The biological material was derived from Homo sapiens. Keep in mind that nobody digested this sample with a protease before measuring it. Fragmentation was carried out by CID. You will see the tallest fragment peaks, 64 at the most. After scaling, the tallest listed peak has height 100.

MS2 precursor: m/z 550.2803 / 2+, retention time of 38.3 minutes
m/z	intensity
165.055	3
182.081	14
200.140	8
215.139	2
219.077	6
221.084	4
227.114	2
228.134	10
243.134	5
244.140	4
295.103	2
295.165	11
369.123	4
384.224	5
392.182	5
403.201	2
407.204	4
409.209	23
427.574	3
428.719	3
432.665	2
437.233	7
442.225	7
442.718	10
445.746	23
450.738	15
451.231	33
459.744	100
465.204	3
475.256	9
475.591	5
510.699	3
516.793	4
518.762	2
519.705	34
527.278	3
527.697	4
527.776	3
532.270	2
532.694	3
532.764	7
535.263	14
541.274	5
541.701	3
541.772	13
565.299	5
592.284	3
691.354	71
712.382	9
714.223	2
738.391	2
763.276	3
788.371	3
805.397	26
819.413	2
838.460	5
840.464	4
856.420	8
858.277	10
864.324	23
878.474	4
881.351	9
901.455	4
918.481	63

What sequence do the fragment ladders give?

Precursor neutral mass is 1098.546 Da (m/z 550.2803, charge state 2+).

In the y series, reading runs from the C-terminus and begins at water plus a proton (19.018):
y1 182.081: +163.063 = Y
y2 295.165: +113.084 = L/I
y3 409.209: +114.044 = N
y(n) 565.299: +156.090 = a gap (could be R, or G + V, in either order)
y(n) 856.420: +291.121 = a gap (could be Q + Y, in either order)
Whole peptide (MH+) minus the last y ion: 243.13 = a gap (could be D + K, or R + S, in either order)

b series, N-terminal residue first, counted from a proton (1.007):
b2 244.140: +243.133 = a gap (could be D + K, or R + S, in either order)
b3 407.204: +163.064 = Y
b4 535.263: +128.059 = Q
b5 592.284: +57.021 = G
b6 691.354: +99.070 = V
b7 805.397: +114.043 = N
b8 918.481: +113.084 = L/I
Last b ion to whole peptide (MH+, less water): 163.06 = Y

The steps fix <gap 243.133>YQGVNLY, where a mass stands for residues that they leave open. Each L may be isoleucine.

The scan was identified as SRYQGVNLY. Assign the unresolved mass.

- SR: calculated 243.133, observed 243.133
Whole peptide: calculated 1098.546 Da, measured 1098.546.

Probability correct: 99%
Matched peaks: y1 +Y (182.081), y2 +L (295.165), y3 +N (409.209), y5 +GV (565.299), y7 +YQ (856.420), b2 +SR (244.140), b3 +Y (407.204), b4 +Q (535.263), b5 +G (592.284), b6 +V (691.354), b7 +N (805.397), b7++ (403.201), b8 +L (918.481), b8++ (459.744), y3-NH3 (392.182), b2-NH3 (227.114), b7-NH3 (788.371), b8-NH3 (901.455), b8-H2O++ (450.738), b8-NH3++ (451.231), p-H2O++ (541.274), p-NH3++ (541.772), int(NL-CO) (200.140), int(NL) (228.134), int(GVNL) (384.224)